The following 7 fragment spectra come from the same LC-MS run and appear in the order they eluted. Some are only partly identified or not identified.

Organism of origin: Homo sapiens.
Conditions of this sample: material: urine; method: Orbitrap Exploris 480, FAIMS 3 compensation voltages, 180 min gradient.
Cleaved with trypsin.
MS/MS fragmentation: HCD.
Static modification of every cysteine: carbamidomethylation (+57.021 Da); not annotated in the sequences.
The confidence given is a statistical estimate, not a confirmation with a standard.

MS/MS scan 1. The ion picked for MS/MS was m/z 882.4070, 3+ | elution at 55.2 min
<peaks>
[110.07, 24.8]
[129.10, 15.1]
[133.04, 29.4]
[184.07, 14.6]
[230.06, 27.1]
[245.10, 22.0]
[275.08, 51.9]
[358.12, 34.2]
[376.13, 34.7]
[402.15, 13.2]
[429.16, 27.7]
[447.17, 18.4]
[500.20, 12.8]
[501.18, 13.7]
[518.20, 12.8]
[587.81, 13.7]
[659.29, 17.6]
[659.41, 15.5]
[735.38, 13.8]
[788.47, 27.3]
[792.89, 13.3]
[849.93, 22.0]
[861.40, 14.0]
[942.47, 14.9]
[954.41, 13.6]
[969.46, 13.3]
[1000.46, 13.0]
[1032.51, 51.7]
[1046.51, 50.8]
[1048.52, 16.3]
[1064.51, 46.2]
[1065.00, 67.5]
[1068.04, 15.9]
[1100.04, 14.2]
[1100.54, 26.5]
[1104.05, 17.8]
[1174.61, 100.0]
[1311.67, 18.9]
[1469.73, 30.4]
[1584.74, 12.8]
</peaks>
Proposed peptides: {"CNTAAPM[Oxidation]WLN[Deamidated]GTHPSSDEGIVSRK": 0.80, "CNTAAP[Oxidation]MWLN[Deamidated]GTHPSSDEGIVSRK": 0.10}
The fragments leave the site open.
Species: Homo sapiens; Observed mass: 2644.199 Da
Matched peaks, taking the likeliest candidate: 110.07 imm. H, 129.10 y1-H2O, 133.04 a1, 245.10 int. PM[Oxidation], 275.08 b2, 358.12 b3-H2O, 376.13 b3, 429.16 b4-H2O, 447.17 b4, 500.20 b5-H2O, 501.18 b5-NH3, 518.20 b5, 587.81 y11^2, 659.29 int. PM[Oxidation]WLN[Deamidated], 659.41 y6, 735.38 y14^2, 788.47 y7, 792.89 y15^2, 942.47 y17^2, 1032.51 y19-CH4SO^2, 1064.51 y19^2, 1065.00 y19^2 iso1, 1068.04 y20-CH4SO^2, 1100.04 y20^2, 1100.54 y20^2 iso1, 1174.61 y11, 1311.67 y12, 1469.73 y14, 1584.74 y15

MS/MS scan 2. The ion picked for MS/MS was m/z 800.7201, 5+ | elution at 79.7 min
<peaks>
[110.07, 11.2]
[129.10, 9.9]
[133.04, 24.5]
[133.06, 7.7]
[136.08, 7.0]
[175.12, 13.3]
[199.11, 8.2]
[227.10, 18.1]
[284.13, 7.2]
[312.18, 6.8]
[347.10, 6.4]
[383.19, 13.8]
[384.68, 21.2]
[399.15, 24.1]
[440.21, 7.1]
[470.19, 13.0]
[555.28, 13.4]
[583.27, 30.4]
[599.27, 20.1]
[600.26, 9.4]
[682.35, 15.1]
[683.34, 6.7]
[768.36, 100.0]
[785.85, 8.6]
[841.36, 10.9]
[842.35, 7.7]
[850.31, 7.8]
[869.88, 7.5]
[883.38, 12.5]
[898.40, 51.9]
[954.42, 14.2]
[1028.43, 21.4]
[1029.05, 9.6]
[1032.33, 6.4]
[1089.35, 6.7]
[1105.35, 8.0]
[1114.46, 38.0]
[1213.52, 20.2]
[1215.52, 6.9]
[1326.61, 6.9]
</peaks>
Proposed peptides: {"GDGWHCECSP[Oxidation]GSCGPGLDCVPEGDALVCADPCQAHR": 0.20, "GDGWHCECSPGSCGP[Oxidation]GLDCVPEGDALVCADPCQAHR": 0.20, "another sequence or form": 0.60}
The fragments leave the site open.
Observed mass: 3998.564 Da
Matched peaks, taking the likeliest candidate: 110.07 imm. H, 133.04 imm. C(cam), 175.12 y1, 199.11 int. PE-CO, 227.10 int. PE, 284.13 int. PEG, 312.18 y2, 347.10 int. CAD, 383.19 int. PGLD, 384.68 y6^2, 399.15 int. PEGD, 470.19 int. PEGDA, 583.27 int. PEGDAL, 599.27 y16^3, 768.36 y6, 841.36 y15-NH3^2, 883.38 y7, 898.40 y16^2, 954.42 y8, 1089.35 b9, 1114.46 y9, 1213.52 y10, 1326.61 y11

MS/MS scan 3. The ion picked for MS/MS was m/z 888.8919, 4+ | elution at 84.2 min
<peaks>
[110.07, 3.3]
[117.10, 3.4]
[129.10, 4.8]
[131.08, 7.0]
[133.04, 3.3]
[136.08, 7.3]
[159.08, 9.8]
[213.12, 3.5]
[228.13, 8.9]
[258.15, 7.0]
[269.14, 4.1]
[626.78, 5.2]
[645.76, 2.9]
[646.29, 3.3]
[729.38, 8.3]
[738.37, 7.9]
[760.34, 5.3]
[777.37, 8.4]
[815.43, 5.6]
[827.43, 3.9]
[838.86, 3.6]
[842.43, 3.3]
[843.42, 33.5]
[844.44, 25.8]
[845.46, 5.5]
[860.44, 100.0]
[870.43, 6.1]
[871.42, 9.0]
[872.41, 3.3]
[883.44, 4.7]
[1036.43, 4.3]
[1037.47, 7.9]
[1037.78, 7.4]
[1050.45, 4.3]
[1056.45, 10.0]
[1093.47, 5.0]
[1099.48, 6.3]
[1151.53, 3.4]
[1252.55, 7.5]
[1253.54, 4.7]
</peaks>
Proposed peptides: {"SAVQGPPERDLCGCYSVSSVLPGCAEPWNHGK + a potassium ion in place of a proton (+37.956 Da) (site open)": 0.40, "another sequence or form": 0.60}
Observed mass: 3551.538 Da
Matched peaks: 110.07 imm. H, 129.10 y1-H2O, 131.08 a2, 133.04 imm. C(cam), 136.08 imm. Y, 159.08 b2, 258.15 b3, 645.76 y11^2, 738.37 y6, 838.86 y15^2, 1056.45 y28^3, 1093.47 y19^2

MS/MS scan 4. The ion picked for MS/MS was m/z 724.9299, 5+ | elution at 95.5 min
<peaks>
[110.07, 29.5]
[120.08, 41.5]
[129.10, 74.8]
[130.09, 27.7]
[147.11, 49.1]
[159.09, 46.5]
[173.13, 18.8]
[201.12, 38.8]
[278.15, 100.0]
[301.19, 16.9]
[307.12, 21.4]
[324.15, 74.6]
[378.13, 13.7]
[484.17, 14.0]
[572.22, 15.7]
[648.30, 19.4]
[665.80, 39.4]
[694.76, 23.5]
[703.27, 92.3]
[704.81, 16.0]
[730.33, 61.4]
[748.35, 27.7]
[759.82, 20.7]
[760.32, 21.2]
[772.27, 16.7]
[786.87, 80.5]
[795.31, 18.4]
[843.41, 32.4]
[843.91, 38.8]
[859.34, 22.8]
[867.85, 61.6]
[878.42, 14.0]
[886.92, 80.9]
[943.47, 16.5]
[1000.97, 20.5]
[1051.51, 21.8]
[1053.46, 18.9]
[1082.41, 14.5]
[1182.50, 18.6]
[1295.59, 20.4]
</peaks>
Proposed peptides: {"WHCQCKQDFN[Deamidated]ITDISLLEHRLECGANDMK isolated at M+1": 0.85, "another sequence or form": 0.15}
Modified residues: deamidation on N10; Explained intensity: 87%; Species: Homo sapiens; Observed mass: 3619.613 Da (M+1 peak)
Matched peaks: 110.07 imm. H, 120.08 imm. F, 129.10 y1-H2O, 130.09 y1-NH3, 147.11 y1, 159.09 imm. W, 173.13 int. IS-CO, 201.12 int. IS, 278.15 y2, 324.15 b2, 378.13 int. DFN[Deamidated], 484.17 b3, 572.22 b8^2, 665.80 y11^2, 694.76 b10-NH3^2, 703.27 b10^2, 730.33 y12^2, 759.82 b11^2, 760.32 b11^2 iso1, 772.27 b5, 786.87 y13^2, 795.31 y7, 843.41 y14^2, 843.91 y14^2 iso1, 859.34 b13-NH3^2, 867.85 b13^2, 886.92 y15^2, 943.47 y16^2, 1000.97 y17^2, 1051.51 y18^2

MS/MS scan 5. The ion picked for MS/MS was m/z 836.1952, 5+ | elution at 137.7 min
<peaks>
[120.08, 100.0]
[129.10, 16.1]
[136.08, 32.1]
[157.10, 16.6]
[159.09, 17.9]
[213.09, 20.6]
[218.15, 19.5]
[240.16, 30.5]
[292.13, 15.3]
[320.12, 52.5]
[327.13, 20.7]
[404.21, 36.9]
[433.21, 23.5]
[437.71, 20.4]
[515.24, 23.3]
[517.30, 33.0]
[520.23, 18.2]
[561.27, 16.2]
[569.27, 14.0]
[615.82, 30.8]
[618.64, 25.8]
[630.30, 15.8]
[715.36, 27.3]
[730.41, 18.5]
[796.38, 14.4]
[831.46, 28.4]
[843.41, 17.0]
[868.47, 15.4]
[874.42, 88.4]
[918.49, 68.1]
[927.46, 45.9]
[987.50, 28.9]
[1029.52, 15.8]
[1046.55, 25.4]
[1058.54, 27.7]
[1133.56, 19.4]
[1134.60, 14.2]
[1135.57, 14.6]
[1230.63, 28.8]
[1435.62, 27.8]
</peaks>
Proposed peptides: {"FEDGVLDPDYPRN[Deamidated]ISDGFDGIPDNVDAALALPAHSYSGR": 0.45, "FEDGVLDPDYPRNISDGFDGIPDNVDAALALPAHSYSGR isolated at M+1": 0.10, "another sequence or form": 0.45}
The 1 Da shift has two readings: isotope or deamidation.
Observed mass: 4175.940 Da
Matched peaks, taking the likeliest candidate: 120.08 imm. F, 136.08 imm. Y, 320.12 int. DGF, 327.13 int. PDN, 433.21 int. FDGI, 437.71 y8^2, 569.27 y5, 618.64 y18^3, 874.42 y8, 927.46 y18^2, 987.50 y9, 1058.54 y10

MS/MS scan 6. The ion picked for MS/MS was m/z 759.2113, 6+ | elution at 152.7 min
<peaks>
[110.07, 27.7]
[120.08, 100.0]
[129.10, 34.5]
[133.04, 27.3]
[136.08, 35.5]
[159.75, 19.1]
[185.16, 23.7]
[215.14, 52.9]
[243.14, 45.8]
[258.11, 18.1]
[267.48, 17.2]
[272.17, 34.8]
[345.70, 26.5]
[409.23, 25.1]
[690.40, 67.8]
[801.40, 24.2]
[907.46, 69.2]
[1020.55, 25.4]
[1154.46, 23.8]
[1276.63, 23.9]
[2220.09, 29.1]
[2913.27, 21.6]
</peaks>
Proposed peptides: {"LEPVHLQLQCM[Oxidation]SQEQLAQVAAN[Deamidated]ATKEFTEAFLGCPAIHPR": 0.20, "LEPVHLQ[Deamidated]LQCM[Oxidation]SQEQLAQVAANATKEFTEAFLGCPAIHPR": 0.10, "LEPVHLQLQCM[Oxidation]SQEQLAQVAANATKEFTEAFLGCPAIHPR isolated at M+1": 0.05, "LEPVHLQLQ[Deamidated]CM[Oxidation]SQEQLAQVAANATKEFTEAFLGCPAIHPR": 0.05, "another sequence or form": 0.60}
The 1 Da shift has two readings: isotope or deamidation.
Observed mass: 4549.224 Da
Matched peaks, taking the likeliest candidate: 110.07 imm. H, 120.08 imm. F, 133.04 imm. C(cam), 215.14 a2, 243.14 b2, 258.11 int. QE, 272.17 y2, 345.70 y6^2, 409.23 y3, 690.40 y6, 907.46 y8, 1020.55 y9

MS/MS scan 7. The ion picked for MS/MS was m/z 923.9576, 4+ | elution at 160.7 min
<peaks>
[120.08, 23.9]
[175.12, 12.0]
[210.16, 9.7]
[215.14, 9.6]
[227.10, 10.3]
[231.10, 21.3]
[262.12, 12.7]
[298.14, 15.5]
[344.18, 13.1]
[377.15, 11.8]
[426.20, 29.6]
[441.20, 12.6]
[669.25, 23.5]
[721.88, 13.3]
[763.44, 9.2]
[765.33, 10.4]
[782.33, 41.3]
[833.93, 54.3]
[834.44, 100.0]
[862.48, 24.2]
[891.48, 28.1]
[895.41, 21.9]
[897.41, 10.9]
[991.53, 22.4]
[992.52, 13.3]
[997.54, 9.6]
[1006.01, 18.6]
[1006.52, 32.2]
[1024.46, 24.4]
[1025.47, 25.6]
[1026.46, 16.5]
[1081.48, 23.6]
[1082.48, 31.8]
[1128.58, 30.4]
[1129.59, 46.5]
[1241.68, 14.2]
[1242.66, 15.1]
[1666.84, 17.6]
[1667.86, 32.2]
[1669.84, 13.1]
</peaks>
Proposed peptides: {"ADTHDEILEGLNFN[Deamidated]LTEIPEAQIHEGFQELLR": 0.15, "ADTHDEILEGLN[Deamidated]FNLTEIPEAQIHEGFQELLR": 0.15, "ADTHDEILEGLNFNLTEIPEAQ[Deamidated]IHEGFQELLR": 0.10, "another sequence or form": 0.60}
The fragments leave the site open.
Observed mass: 3691.801 Da
Matched peaks, taking the likeliest candidate: 120.08 imm. F, 175.12 y1, 298.14 int. PEA, 377.15 int. NFN[Deamidated], 426.20 int. PEAQ, 669.25 b6, 782.33 b7, 833.93 y14^2, 834.44 y14^2 iso1, 862.48 y7, 895.41 b8, 991.53 y8, 1024.46 b9, 1025.47 b9 iso1, 1081.48 b10, 1082.48 b10 iso1, 1128.58 y9, 1241.68 y10, 1666.84 y14